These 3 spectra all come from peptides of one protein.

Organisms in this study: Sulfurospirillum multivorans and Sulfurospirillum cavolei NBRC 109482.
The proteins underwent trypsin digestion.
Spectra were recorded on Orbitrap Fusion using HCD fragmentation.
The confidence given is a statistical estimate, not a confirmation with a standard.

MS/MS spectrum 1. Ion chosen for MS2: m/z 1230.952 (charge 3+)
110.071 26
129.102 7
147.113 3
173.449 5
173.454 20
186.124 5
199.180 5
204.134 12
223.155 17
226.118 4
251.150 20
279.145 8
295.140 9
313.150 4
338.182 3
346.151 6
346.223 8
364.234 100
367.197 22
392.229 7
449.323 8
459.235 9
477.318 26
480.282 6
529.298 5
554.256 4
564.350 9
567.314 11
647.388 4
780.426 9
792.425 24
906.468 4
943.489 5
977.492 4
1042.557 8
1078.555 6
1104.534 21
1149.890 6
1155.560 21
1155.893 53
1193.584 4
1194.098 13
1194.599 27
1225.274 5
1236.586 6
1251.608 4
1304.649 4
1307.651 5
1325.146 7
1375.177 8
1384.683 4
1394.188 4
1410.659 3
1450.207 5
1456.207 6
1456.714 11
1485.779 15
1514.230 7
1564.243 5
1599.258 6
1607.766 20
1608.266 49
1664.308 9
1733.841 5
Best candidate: LIHISTDYVFDGTIYRPYLETDATNPQSIYGK (0.99)
Marked peaks:
- 110.071: Imm-H
- 129.102: y1-H2O
- 147.113: y1
- 186.124: y2-H2O
- 199.180: a2
- 204.134: y2
- 223.155: int. IH-CO
- 226.118: int. PQ
- 251.150: int. IH
- 295.140: int. TNP-H2O
- 313.150: int. TNP
- 338.182: int. HIS
- 346.223: b3-H2O
- 364.234: b3
- 367.197: y3
- 449.323: a4
- 477.318: b4
- 480.282: y4
- 564.350: b5
- 567.314: y5
- 647.388: b6-H2O
- 780.426: b7
- 792.425: y7
- 906.468: y8
- 943.489: b8
- 1042.557: b9
- 1078.555: y10
- 1155.560: y30+++
- 1155.893: y30+++ 13C
- 1193.584: y11
- 1194.098: y21++
- 1194.599: y21++ 13C
- 1225.274: precursor-NH3+++
- 1251.608: y22++
- 1304.649: b11
- 1325.146: y23++
- 1384.683: b24-NH3++
- 1450.207: b25++
- 1456.207: y25++
- 1456.714: y25++ 13C
- 1564.243: y27++
- 1599.258: y28-NH3++
- 1607.766: y28++
- 1608.266: y28++ 13C
- 1664.308: y29++

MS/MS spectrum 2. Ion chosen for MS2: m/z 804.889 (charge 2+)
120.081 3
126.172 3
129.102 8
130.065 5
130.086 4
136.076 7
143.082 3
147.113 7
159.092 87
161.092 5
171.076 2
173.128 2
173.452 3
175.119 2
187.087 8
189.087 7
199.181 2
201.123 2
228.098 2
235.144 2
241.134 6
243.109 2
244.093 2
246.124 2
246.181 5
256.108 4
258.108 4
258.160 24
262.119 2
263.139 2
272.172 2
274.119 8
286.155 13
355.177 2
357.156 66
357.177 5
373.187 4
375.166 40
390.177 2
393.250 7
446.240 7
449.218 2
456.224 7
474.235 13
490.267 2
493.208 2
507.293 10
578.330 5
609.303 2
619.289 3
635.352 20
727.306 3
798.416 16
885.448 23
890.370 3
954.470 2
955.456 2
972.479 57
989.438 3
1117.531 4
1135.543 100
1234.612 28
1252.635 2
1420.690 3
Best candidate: TSWVYSSYGANFVK (0.99)
Marked peaks:
- 120.081: Imm-F
- 129.102: y1-H2O
- 130.086: y1-NH3
- 136.076: Imm-Y
- 147.113: y1
- 159.092: Imm-W
- 161.092: a2
- 171.076: b2-H2O
- 189.087: b2
- 235.144: int. VY-CO
- 243.109: int. GAN
- 246.124: int. SW-CO
- 246.181: y2
- 256.108: int. SW-H2O
- 258.160: int. WV-CO
- 262.119: int. NF
- 263.139: int. VY
- 274.119: int. SW
- 286.155: int. WV
- 355.177: int. SWV-H2O
- 357.156: b3-H2O
- 373.187: int. SWV
- 375.166: b3
- 390.177: int. GANF
- 393.250: y3
- 446.240: a4
- 449.218: int. WVY
- 456.224: b4-H2O
- 474.235: b4
- 490.267: y4-NH3
- 507.293: y4
- 578.330: y5
- 619.289: b5-H2O
- 635.352: y6
- 798.416: y7
- 885.448: y8
- 954.470: y9-H2O
- 955.456: y9-NH3
- 972.479: y9
- 1117.531: y10-H2O
- 1135.543: y10
- 1234.612: y11
- 1420.690: y12

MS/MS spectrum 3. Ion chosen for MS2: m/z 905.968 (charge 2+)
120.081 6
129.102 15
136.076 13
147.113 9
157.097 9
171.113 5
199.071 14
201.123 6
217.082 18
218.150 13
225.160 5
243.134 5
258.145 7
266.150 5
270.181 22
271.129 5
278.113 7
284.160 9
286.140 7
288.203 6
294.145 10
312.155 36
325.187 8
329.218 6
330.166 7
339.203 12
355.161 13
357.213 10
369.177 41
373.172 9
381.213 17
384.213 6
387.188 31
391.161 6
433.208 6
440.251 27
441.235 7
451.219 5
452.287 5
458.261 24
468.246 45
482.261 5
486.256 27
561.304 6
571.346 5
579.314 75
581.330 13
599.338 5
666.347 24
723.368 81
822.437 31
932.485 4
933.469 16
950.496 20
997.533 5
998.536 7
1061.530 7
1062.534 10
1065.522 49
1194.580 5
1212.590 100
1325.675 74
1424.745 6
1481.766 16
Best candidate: ESIGVIFDQVGSPTYAK (0.99)
Marked peaks:
- 120.081: Imm-F
- 129.102: y1-H2O
- 136.076: Imm-Y
- 147.113: y1
- 157.097: int. GV
- 171.113: int. IG
- 199.071: b2-H2O
- 201.123: y2-NH3
- 217.082: b2
- 218.150: y2
- 258.145: int. SIG
- 270.181: int. IGV
- 286.140: int. SPT
- 312.155: b3-H2O
- 330.166: b3
- 357.213: int. SIGV
- 369.177: b4-H2O
- 381.213: y3
- 387.188: b4
- 391.161: int. FDQ
- 433.208: int. PTYA
- 458.261: a5
- 468.246: b5-H2O
- 482.261: y4
- 486.256: b5
- 561.304: y5-H2O
- 571.346: a6
- 579.314: y5
- 581.330: b6-H2O
- 599.338: b6
- 666.347: y6
- 723.368: y7
- 822.437: y8
- 932.485: y9-H2O
- 933.469: y9-NH3
- 950.496: y9
- 1065.522: y10
- 1194.580: y11-H2O
- 1212.590: y11
- 1325.675: y12
- 1424.745: y13
- 1481.766: y14

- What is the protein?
  dTDP-4-dehydrorhamnose reductase (rfbD, A0AA86AMY1, Sulfurospirillum multivorans).

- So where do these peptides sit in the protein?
  LIHISTDYVFDGTIYRPYLETDATNPQSIYGK (97-128), TSWVYSSYGANFVK (150-163), ESIGVIFDQVGSPTYAK (173-189).

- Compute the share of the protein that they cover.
  Coverage by residue: 63 of 288 (22%).